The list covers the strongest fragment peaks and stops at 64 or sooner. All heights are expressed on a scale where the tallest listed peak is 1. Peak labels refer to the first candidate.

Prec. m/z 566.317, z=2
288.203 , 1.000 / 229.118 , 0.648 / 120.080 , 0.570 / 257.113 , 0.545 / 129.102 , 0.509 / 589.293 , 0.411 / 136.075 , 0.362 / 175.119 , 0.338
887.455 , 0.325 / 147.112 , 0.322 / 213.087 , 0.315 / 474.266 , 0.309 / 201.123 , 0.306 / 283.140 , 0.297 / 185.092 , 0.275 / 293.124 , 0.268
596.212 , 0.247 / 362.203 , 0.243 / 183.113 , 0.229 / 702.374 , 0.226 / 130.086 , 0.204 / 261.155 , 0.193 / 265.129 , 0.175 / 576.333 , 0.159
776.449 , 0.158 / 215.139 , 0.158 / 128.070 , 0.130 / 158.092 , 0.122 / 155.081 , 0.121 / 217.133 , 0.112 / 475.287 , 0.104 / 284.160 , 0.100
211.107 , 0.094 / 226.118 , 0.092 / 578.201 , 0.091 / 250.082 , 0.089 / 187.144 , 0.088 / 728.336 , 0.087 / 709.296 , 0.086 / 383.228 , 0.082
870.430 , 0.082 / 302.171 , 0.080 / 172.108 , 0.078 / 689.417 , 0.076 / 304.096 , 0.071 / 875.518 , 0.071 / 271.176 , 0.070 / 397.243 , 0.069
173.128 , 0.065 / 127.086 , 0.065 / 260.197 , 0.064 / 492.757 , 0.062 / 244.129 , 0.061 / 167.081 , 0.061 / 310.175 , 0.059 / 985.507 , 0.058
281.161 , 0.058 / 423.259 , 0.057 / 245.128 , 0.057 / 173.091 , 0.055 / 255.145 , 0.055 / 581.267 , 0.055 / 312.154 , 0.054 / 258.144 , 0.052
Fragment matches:
128.070 → b1
129.102 → y1-H2O
130.086 → y1-NH3
147.112 → y1
229.118 → a2
244.129 → y2-NH3
257.113 → b2
261.155 → y2
284.160 → internal-SLT-H2O
302.171 → internal-SLT
362.203 → y3
475.287 → y4
576.333 → y5
689.417 → y6
776.449 → y7
875.518 → y8
Rank 1: (+26)-TEVSLTLTNK
Est. probability: 85%
Modified residues: an acetaldehyde adduct on the N-terminus; Intensity explained: 31%; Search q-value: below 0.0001; Protein: Ras GTPase-activating-like protein IQGAP1 (IQGAP1, P46940); Protein positions: 1359-1368; Taxon: Homo sapiens

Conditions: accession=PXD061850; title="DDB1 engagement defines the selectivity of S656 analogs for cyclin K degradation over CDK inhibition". The sample under study is from Homo sapiens. The sample: strain: OCI-AML5; material: cells. Digestion enzyme: trypsin. Data were collected with HCD fragmentation on Q Exactive HF.